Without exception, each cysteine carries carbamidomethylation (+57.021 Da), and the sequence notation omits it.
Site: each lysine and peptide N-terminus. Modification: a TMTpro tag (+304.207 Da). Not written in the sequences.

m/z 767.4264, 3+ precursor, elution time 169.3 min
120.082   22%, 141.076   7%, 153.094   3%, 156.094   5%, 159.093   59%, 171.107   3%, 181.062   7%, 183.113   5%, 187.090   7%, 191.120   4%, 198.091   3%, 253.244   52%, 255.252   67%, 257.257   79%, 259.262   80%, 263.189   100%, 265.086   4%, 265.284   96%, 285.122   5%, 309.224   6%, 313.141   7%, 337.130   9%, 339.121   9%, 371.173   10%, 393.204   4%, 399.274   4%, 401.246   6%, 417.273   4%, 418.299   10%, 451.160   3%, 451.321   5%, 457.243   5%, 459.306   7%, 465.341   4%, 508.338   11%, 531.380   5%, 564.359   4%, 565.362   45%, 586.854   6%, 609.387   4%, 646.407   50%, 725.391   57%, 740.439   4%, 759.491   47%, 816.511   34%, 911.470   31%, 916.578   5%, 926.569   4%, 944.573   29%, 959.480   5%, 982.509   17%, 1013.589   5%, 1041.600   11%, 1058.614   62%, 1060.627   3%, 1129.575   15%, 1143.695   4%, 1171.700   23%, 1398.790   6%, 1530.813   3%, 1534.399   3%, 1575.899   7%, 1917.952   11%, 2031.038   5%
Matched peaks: 451.321 is y_1; 508.338 is y_2; 565.362 is y_3; 725.391 is y_4; 911.470 is y_5; 982.509 is y_6; 1129.575 is y_7; 418.299 is b_1; 531.380 is b_2; 646.407 is b_3; 759.491 is b_4; 816.511 is b_5; 944.573 is b_6; 1058.614 is b_7; 1171.700 is b_8; 1575.899 is b_11; 926.569 is b_6-H2O; 1041.600 is b_7-NH3; 916.578 is a_6; 1143.695 is a_8; 120.082 is immonium F; 159.093 is immonium W
What it could be:
1) ILDLGQNIFAWCGGK (confidence 99%)
Modified residues: only the fixed ones
Calculated monoisotopic mass: 2299.2644 Da
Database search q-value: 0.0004
Cleavage: one end was not made by the enzyme
Order not shown by the fragments: none

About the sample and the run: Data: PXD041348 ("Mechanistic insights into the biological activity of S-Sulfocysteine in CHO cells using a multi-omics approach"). Origin (species): Cricetulus griseus. The sample: run type: fraction series; strain: CHO-K1 GS; material: cells; extract: tryptic peptides, high pH reversed-phase fraction; fraction: fraction 4. The digest was prepared with trypsin. The measurements were made on timsTOF Pro.